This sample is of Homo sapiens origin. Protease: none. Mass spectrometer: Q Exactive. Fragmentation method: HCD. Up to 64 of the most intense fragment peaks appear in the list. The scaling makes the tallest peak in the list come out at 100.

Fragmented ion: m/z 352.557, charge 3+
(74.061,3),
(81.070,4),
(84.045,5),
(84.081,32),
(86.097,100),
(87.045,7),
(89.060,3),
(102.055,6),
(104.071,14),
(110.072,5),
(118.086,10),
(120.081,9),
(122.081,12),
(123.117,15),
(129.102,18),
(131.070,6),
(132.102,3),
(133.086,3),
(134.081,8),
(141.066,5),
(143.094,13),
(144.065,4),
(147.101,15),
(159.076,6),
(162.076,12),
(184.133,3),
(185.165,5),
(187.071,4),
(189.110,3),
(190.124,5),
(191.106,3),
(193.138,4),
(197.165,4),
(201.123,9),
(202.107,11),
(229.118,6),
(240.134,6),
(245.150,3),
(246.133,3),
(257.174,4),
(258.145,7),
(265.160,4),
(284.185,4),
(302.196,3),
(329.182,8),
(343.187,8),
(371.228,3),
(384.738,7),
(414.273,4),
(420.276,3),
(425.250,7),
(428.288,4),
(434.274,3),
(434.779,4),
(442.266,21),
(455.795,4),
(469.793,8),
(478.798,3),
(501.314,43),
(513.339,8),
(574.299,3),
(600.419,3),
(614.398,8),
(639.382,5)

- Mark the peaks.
  imm. E-H2O (84.045), imm. K-NH3 (84.081), imm. L/I (86.097), imm. E (102.055), y1 (118.086), b2-H2O (240.134), b2 (258.145), b3 (329.182), b7++ (384.738), a4 (414.273), b8++ (434.274), b4 (442.266), b9++ (469.793), y5 (501.314), y6 (614.398)

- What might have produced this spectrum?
  KEALLGRVAV
ID confidence: near certain, 99%
Close rivals: nothing close

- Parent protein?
  Rho GDP-dissociation inhibitor 1 (ARHGDIA, P52565), residues 52 to 61.

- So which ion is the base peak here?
  The identity of the m/z 86.097 peak is imm. L/I: the immonium ion of leucine or isoleucine.